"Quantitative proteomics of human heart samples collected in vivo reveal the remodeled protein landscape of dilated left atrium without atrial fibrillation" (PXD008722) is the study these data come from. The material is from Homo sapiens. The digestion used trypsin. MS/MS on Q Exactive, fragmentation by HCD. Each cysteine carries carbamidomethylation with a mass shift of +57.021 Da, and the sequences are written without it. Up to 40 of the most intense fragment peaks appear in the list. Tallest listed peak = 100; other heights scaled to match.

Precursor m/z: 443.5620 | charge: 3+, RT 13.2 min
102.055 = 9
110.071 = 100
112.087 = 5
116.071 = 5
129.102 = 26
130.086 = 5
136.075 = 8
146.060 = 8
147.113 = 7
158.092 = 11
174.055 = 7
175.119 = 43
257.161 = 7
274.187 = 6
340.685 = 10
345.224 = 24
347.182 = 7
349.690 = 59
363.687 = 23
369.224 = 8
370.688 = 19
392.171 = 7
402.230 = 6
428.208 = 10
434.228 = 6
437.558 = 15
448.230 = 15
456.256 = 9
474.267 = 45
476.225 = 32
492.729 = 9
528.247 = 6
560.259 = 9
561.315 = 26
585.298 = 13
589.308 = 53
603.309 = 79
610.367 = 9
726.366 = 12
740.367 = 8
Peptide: W[Trp->Kynurenin]RELHEEAVR [0.90]
Chemical formula: C57H89N19O18
Error: +0.7 ppm
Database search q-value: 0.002
Precursor neutral mass: 1327.664 Da
Ion assignments:
| m/z | ion |
|---|---|
| 102.055 | Imm-E |
| 110.071 | Imm-H |
| 112.087 | Imm-R-NH3 |
| 158.092 | y1-NH3 |
| 175.119 | y1 |
| 257.161 | y2-NH3 |
| 274.187 | y2 |
| 345.224 | y3 |
| 347.182 | b2 |
| 363.687 | b5++ |
| 370.688 | y6++ |
| 428.208 | b6++ |
| 437.558 | parent-H2O+++ |
| 448.230 | a3 |
| 456.256 | y4-H2O |
| 474.267 | y4 |
| 476.225 | b3 |
| 492.729 | b7++ |
| 528.247 | b8++ |
| 561.315 | a4 |
| 585.298 | y5-H2O |
| 589.308 | b4 |
| 603.309 | y5 |
| 726.366 | b5 |
| 740.367 | y6 |